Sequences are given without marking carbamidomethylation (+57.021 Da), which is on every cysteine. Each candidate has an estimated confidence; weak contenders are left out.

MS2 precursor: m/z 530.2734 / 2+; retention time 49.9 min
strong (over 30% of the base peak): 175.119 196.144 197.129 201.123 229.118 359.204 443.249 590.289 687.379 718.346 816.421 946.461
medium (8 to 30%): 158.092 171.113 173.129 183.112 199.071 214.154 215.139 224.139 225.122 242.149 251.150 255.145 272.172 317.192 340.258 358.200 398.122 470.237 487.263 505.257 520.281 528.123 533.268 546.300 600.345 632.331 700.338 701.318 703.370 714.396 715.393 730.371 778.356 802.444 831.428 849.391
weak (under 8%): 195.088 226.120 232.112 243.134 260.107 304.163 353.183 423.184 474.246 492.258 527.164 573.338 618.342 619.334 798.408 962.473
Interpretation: IDIQGTDAAR
Estimated confidence: 99%
Not ruled out: none
Mods: none; Chemical formula: C43H74N14O17; Precursor error: -3.2 ppm; Backbone bonds with an ion: 7 of 9; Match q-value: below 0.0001; Precursor neutral mass: 1058.532 Da
Fragment ions:
158.092 → y1-NH3
175.119 → y1
201.123 → a2
229.118 → b2
317.192 → y3
533.268 → y5
590.289 → y6
700.338 → y7-H2O
701.318 → y7-NH3
718.346 → y7
831.428 → y8
946.461 → y9
Likely also present: QLESLQSPR (2+, m/z 529.29): b2 242.149, y2 272.172, y3 359.204, y4 487.263, y5 600.345, y6 687.379, y7 816.421

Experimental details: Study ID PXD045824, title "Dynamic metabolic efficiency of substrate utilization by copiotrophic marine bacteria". The study covers Alteromonas macleodii and Ruegeria pomeroyi DSS-3. Sample details: strain: DSS-3; material: cells; medium: acetate. Cleavage enzyme: trypsin. Acquisition was done on Orbitrap Fusion.